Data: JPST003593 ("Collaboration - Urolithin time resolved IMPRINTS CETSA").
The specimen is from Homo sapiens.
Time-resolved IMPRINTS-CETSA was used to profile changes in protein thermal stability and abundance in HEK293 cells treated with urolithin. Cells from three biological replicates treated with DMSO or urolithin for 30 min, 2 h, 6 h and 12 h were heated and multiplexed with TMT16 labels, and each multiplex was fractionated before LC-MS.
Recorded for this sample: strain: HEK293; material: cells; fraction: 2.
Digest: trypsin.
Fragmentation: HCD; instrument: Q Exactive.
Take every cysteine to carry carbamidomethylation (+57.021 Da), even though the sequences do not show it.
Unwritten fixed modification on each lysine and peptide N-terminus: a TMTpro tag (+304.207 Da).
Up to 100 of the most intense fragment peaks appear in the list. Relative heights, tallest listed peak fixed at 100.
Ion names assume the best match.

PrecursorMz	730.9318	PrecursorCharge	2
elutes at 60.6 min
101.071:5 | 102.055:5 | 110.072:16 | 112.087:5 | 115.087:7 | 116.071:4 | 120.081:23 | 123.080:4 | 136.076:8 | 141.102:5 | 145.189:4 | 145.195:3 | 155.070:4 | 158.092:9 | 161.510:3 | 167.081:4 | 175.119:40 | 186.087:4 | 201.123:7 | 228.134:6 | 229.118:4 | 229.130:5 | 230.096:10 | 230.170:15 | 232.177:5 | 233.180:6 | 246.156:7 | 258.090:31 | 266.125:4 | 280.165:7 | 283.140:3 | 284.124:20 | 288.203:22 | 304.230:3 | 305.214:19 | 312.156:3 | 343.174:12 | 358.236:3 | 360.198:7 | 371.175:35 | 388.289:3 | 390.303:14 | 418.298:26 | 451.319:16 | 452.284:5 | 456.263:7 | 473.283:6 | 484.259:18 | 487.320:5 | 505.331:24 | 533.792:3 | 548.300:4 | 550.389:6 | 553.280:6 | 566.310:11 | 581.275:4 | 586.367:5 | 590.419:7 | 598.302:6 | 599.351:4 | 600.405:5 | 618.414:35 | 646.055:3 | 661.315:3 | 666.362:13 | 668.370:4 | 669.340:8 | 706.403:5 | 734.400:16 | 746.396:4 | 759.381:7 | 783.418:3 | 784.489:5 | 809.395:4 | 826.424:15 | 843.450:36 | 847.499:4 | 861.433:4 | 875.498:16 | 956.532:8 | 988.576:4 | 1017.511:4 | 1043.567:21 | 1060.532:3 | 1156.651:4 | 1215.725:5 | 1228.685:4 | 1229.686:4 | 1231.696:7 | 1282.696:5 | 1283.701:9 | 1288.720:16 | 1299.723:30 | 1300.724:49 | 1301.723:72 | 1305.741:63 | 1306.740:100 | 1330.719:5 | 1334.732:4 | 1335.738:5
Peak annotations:
175.119 y_1
843.450 y_7
618.414 b_3
371.175 int(LPC)
418.298 b_1
505.331 b_2
1043.567 y_9
305.214 intact tag
484.259 int(LPCI)
875.498 b_5
826.424 y_7-NH3
390.303 a_1
343.174 y_3-NH3
158.092 y_1-NH3
956.532 y_8
669.340 int(PCILNA)
246.156 y_2
590.419 a_3
360.198 y_3
598.302 int(PCILN)
473.283 y_4
600.405 b_3-H2O
112.087 imm. R-NH3
586.367 y_5
487.320 b_2-H2O
229.130 y_2-NH3
746.396 y_6
847.499 a_5
988.576 b_6
Likeliest peptide: LSLPCILNAR, 0.99
Error: -1.0 ppm
Matched intensity: 34%
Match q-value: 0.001
Protein's organism: Homo sapiens
Peptide ends: one end was not made by the enzyme
Order taken from the database: none